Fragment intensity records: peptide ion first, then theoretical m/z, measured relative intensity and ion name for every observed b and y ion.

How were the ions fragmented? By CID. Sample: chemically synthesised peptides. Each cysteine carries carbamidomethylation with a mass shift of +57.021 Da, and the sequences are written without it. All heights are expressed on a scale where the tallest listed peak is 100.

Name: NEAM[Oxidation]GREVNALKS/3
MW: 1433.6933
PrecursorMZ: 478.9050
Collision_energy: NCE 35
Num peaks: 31
209.637 1 y4++
234.145 1 y2
244.093 15 b2
266.658 1 y5++
315.130 3 b3
316.192 1 y6++
338.148 1 b6++
347.229 1 y3
402.669 2 b7++
418.266 3 y4
452.203 6 b8++
458.764 1 y8++
462.165 5 b4
487.275 7 y9++
509.225 1 b9++
519.187 1 b5
532.309 8 y5
544.743 4 b10++
560.793 23 y10++
596.311 100 y11++
601.285 3 b11++
631.377 2 y6
660.832 12 y12++
665.333 2 b12++
675.288 1 b6
760.420 1 y7
804.331 1 b7
903.399 1 b8
973.543 1 y9
1088.479 1 b10
1201.563 1 b11

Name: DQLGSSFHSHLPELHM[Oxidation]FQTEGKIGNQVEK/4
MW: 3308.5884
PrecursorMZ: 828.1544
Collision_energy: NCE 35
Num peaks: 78
244.093 9 b2
252.145 1 y4++
276.155 4 y2
309.166 1 y5++
324.854 1 y9+++
337.677 1 y6++
357.177 9 b3
366.165 6 b10+++
367.868 3 y10+++
375.224 3 y3
394.219 2 y7++
401.551 2 y11+++
403.860 1 b11+++
414.198 6 b4
436.211 2 b12+++
444.237 2 y12+++
458.267 2 y8++
479.225 1 b13+++
480.215 3 b9++
486.777 12 y9++
501.230 3 b5
503.282 4 y4
542.271 4 y14+++
548.744 10 b10++
551.299 8 y10++
562.606 2 b15+++
587.958 7 y15+++
588.262 7 b6
601.822 3 y11++
605.286 22 b11++
611.618 6 b16+++
617.325 5 y5
653.812 2 b12++
660.640 4 b17+++
674.347 13 y6
701.018 49 y18+++
703.327 5 b18+++
718.334 4 b13++
735.331 12 b7
738.712 17 y19+++
739.386 31 y13++
774.876 23 b14++
784.399 12 y20+++
787.431 22 y7
812.904 100 y14++
841.729 3 b22+++
843.405 4 b15++
872.390 4 b8
879.424 7 b23+++
881.433 8 y15++
898.431 3 b24+++
915.526 7 y8
936.445 16 b25+++
937.975 18 y16++
959.422 5 b9
972.547 10 y9
990.457 5 b17++
1002.496 19 y17++
1012.154 12 b27+++
1054.486 6 b18++
1065.528 6 y28+++
1096.481 6 b10
1101.590 4 y10
1107.565 8 y19++
1169.531 16 b20++
1176.094 5 y20++
1198.042 6 b21++
1202.638 2 y11
1209.565 12 b11
1219.610 7 y21++
1288.140 1 y22++
1306.617 3 b12
1405.190 1 y24++
1435.660 2 b13
1477.217 1 y26++
1477.765 2 y13
1548.744 1 b14
1685.803 1 b15

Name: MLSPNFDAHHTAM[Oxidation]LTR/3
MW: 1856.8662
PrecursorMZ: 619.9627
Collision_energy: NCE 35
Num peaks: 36
175.119 1 y1
195.129 1 y3++
245.132 5 b2
276.167 1 y2
304.165 1 y5++
332.164 5 b3
389.251 1 y3
423.219 1 y7++
429.217 1 b4
491.748 1 y8++
507.229 1 b9++
527.267 7 y9++
536.286 1 y4
543.260 1 b5
575.759 1 b10++
584.780 3 y10++
607.323 2 y5
658.314 2 y11++
661.801 1 b12++
690.328 1 b6
708.371 1 y6
715.336 3 y12++
735.319 1 b13++
763.862 53 y13++
791.861 1 b14++
805.355 1 b7
807.378 100 y14++
842.385 1 b15++
845.430 1 y7
863.920 15 y15++
982.489 1 y8
1013.451 1 b9
1053.526 1 y9
1150.510 1 b10
1168.553 1 y10
1315.621 1 y11